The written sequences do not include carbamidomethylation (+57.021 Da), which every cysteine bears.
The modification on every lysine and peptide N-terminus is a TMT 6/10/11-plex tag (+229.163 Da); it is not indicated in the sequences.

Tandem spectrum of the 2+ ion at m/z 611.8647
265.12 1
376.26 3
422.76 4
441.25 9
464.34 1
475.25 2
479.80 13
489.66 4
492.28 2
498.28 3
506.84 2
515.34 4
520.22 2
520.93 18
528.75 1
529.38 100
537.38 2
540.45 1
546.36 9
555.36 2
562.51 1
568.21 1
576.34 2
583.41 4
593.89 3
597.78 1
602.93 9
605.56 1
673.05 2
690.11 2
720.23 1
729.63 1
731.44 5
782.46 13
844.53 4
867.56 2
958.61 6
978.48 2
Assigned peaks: {"b5": 731.44, "b6": 844.53, "b7": 958.61, "parent-H2O 2+": 602.93}
Peptide: SISTIINVF
Probability correct: 85%
Mods: only the fixed ones; Error: -1.9 ppm; Bond coverage: 3 of 8; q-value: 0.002; Precursor neutral mass: 1221.715 Da; Peptide ends: one end was not made by the enzyme; Stretches of unproven order: S1-I5, V8-F9

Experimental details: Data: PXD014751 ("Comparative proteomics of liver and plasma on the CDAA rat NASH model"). Species sampled: Rattus norvegicus. The sample: strain: Han Wistar (RjHan:WI); time: 12 weeks on diet; diet: CDAA and CSAA animals mixed in one TMT plex. Protein digestion was performed with trypsin. For these measurements the instrument was Orbitrap Fusion Lumos and fragmentation was done by CID. Expect fragment mass errors of up to 0.5 m/z.